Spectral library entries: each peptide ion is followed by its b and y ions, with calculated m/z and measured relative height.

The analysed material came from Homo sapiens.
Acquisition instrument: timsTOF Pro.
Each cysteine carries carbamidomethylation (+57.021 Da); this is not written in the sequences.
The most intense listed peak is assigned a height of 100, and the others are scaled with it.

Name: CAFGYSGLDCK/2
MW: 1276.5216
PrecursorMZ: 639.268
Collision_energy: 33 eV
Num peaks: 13
307.143 38 y2
379.143 33 b3
422.170 40 y3
436.165 65 b4
535.254 58 y4
592.276 56 y5
599.228 41 b5
679.308 74 y6
842.371 29 y7
856.366 45 b8
899.393 100 y8
1046.461 99 y9
1117.498 62 y10

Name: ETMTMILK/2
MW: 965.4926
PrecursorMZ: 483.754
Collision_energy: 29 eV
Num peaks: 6
260.197 100 y2
373.281 47 y3
504.321 50 y4
605.369 77 y5
736.410 54 y6
837.457 64 y7

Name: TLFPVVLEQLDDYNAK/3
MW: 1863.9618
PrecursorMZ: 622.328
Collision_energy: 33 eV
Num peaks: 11
215.139 31 b2
332.193 76 y3
362.207 61 b3
459.260 71 b4
610.283 36 y5
657.397 72 b6
725.310 100 y6
838.394 41 y7
899.524 42 b8
966.453 38 y8
1208.579 29 y10